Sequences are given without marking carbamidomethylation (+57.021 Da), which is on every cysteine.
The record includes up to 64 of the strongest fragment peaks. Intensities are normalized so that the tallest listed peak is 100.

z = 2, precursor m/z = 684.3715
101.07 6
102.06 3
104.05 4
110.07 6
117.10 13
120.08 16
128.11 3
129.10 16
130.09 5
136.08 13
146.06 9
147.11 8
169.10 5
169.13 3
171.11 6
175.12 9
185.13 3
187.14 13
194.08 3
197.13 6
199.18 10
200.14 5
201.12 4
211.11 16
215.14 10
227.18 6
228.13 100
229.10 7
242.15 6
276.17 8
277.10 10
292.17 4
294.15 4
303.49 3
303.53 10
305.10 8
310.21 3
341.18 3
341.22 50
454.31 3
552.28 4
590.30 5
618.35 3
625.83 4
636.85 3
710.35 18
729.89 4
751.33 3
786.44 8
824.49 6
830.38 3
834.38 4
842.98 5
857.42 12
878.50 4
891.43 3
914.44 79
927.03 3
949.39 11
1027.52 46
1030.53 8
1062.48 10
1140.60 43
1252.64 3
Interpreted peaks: 175.12 -> y(1)+; 276.17 -> y(2)+; 552.28 -> y(4)+; 710.35 -> y(6)+; 857.42 -> y(7)+; 914.44 -> y(8)+; 1027.52 -> y(9)+; 1140.60 -> y(10)+; 228.13 -> b(2)+; 341.22 -> b(3)+; 454.31 -> b(4)+; 625.83 -> y(11)-H2O++; 211.11 -> b(2)-NH3+; 200.14 -> a(2)+; 171.11 -> internal-IG; 199.18 -> internal-LI-CO; 227.18 -> internal-LI; 242.15 -> internal-QL; 101.07 -> imm Q; 102.06 -> imm E; 120.08 -> imm F
Proposed peptides:
1. VQLIGFGTFETR (prob. 99%)
Elemental formula: C63H98N16O18; Calculated mass: 1366.7245 Da; Precursor error: +2.9 ppm; Explained intensity: 63%; Backbone bonds with an ion: 8 of 11; Measured neutral mass: 1366.728 Da; Residues the ladder does not order: V1-Q2, G7-T8, F9-E10

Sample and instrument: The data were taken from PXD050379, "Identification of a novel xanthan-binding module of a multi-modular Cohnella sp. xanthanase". This one is from Cohnella sp. Experimental condition: strain: 56 VKM B-36720; genome: JAZDQE000000000; material: culture supernatant (secretome); extract: in-gel tryptic digest. The digest was prepared with trypsin. Acquisition: HCD on Q Exactive HF.